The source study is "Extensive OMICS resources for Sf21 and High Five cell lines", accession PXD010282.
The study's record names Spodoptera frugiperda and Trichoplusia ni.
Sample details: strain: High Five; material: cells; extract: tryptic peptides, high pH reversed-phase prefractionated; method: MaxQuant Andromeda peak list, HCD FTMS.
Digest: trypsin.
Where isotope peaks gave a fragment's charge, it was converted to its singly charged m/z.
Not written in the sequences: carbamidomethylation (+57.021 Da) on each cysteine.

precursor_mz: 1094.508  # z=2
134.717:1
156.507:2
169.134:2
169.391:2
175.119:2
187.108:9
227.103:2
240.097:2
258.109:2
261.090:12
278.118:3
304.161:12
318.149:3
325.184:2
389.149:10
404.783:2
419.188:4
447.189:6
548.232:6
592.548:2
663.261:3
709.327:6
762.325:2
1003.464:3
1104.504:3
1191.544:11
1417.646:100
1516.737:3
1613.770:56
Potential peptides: {"SVMEQPVPESTLQVDEDER": "99%"}
Formula: C90H146N24O37S | Backbone bonds with an ion: 14 of 18 | Protein match: Importin-7 isoform X1 (LOC113508374, A0A7E5X1V3) | Protein positions: 234-252 | Species: Trichoplusia ni | Residues the ladder does not order: S1-V2, P6-V7, P8-E9, L12-Q13
Fragment ions: 175.119 y1, 304.161 y2, 419.188 y3, 548.232 y4, 663.261 y5, 762.325 y6, 1003.464 y8, 1104.504 y9, 1191.544 y10, 1417.646 y12, 709.327 y12^2, 1613.770 y14, 187.108 b2, 318.149 b3, 447.189 b4, 227.103 internal PE, 240.097 internal EQ-H2O, 258.109 internal EQ, 261.090 internal ME, 325.184 internal QPV, 389.149 internal MEQ